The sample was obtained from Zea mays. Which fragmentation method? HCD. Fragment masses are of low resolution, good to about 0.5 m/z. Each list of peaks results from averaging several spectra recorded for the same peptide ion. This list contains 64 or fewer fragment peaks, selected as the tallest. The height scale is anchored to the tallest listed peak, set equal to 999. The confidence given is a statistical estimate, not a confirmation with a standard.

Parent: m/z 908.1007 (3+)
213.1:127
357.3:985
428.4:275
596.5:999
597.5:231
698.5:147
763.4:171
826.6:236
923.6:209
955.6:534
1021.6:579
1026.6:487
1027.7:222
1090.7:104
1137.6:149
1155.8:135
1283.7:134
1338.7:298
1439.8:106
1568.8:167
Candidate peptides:
* RELEAYC(+57.02)VSTETEQAEETPAAPLK (90%)
Chemical formula: C115H184N30O44S; Calculated monoisotopic mass: 2721.2803 Da; Residues the ladder does not order: R1-V8, S9-E11, E17-T18, P19-A20, P22-K24
Ions assigned:
213.1:127 n/a
357.3:985 y3
428.4:275 y4
596.5:999 y6
597.5:231 y6 13C
698.5:147 n/a
763.4:171 n/a
826.6:236 y8
923.6:209 n/a
955.6:534 y9
1021.6:579 b8
1026.6:487 y10
1027.7:222 y10 13C
1090.7:104 b9-H2O
1137.6:149 y11-NH3
1155.8:135 n/a
1283.7:134 y12
1338.7:298 b11
1439.8:106 b12
1568.8:167 b13